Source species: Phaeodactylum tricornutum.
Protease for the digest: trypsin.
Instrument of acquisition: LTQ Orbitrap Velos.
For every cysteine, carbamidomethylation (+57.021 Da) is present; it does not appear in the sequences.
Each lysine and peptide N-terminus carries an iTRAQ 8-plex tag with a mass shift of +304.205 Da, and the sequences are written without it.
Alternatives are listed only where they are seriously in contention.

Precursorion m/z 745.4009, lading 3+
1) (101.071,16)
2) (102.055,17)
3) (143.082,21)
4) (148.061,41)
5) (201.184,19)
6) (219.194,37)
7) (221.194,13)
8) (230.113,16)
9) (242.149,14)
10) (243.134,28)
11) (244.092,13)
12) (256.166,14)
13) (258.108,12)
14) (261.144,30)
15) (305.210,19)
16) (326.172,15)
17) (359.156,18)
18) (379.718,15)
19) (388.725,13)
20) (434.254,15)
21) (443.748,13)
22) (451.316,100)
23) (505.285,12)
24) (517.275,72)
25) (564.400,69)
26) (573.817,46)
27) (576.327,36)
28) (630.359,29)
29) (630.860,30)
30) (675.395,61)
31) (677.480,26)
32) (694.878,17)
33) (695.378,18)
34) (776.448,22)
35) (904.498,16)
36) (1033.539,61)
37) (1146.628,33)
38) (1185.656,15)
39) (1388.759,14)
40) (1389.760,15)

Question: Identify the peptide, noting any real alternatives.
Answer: Q[+0.9840]AAVTQELLEIISGASALD
Match probability: 0.99
Alternative assignments: none found

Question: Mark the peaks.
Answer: b1 at 434.254 | b2 at 505.285 | b3 at 576.327 | b4 at 675.395 | b5 at 776.448 | b6 at 904.498 | b7 at 1033.539 | b8 at 1146.628 | b10 at 1388.759 | ASA internal at 230.113 | AAV internal at 242.149 | TQE internal at 359.156 | imm(Q) at 101.071 | imm(E) at 102.055 | cleaved tag at 305.210 | b10 iso1 at 1389.760